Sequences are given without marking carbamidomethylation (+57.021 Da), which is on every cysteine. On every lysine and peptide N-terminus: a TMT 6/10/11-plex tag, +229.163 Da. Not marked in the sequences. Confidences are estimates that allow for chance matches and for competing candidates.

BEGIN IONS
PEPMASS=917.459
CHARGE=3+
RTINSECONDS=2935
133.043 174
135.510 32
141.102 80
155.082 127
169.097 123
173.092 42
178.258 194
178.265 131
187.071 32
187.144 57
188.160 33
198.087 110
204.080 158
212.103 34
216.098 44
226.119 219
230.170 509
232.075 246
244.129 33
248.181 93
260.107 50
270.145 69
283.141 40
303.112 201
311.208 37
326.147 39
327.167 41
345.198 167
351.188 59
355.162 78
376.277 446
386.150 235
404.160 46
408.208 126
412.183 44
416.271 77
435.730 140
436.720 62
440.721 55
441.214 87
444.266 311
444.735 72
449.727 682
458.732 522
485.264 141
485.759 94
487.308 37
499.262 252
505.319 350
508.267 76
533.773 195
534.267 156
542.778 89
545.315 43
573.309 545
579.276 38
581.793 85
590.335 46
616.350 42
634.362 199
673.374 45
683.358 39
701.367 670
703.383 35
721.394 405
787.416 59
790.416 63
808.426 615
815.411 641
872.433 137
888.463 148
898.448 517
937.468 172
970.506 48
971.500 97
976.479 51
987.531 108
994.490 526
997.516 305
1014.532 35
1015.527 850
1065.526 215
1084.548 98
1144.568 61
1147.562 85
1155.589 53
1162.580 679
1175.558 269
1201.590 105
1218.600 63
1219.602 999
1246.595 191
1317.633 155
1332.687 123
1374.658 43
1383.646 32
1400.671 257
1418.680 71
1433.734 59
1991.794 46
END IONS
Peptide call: DVEQNTVCAATIGPAGESSEEK [99%]
Modified residues: only the fixed ones
Monoisotopic mass: 2749.3482 Da
Explained intensity: 74%
Cleavages seen: 20 of 21
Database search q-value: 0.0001
Stretches of unproven order: T6-V7
Fragment matches: y1 (376.277), y2 (505.319), y3 (634.362), y4 (721.394), y5 (808.426), y6 (937.468), y7 (994.490), y8 (1065.526), y9 (1162.580), y9^2+ (581.793), y10 (1219.602), y11 (1332.687), y12 (1433.734), b1 (345.198), b2 (444.266), b3 (573.309), b4 (701.367), b5 (815.411), b7 (1015.527), b8 (1175.558), b9 (1246.595), b10 (1317.633), b11 (1418.680), y2-H2O (487.308), y3-H2O (616.350), y4-H2O (703.383), y5-H2O (790.416), y7-H2O (976.479), y9-H2O (1144.568), y10-H2O (1201.590), b4-H2O (683.358), b6-H2O (898.448), b7-H2O (997.516), b11-H2O (1400.671), a2 (416.271), a3 (545.315), a4 (673.374), a5 (787.416), a7 (987.531), a8 (1147.562), a9 (1218.600), PA-CO internal (141.102), GP internal (155.082), PA internal (169.097), AT internal (173.092), GE internal (187.071), NT-H2O internal (198.087), CA-CO internal (204.080), NT internal (216.098), GPA internal (226.119), CA internal (232.075), AAT internal (244.129), VC internal (260.107), GPAG internal (283.141), CAA internal (303.112), PAGE internal (355.162), CAAT internal (404.160), immonium C(cam) (133.043), intact tag (230.170)

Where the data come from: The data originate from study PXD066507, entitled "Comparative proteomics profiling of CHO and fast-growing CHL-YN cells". Sample origin: Cricetulus griseus. Sample details: tmt channels: CHO-K1-IgG cells, CHL-YN-IgG cells, lung tissue (triplicates); fraction: 24. enzyme=trypsin. Spectra from Orbitrap Fusion Lumos, fragmentation method HCD.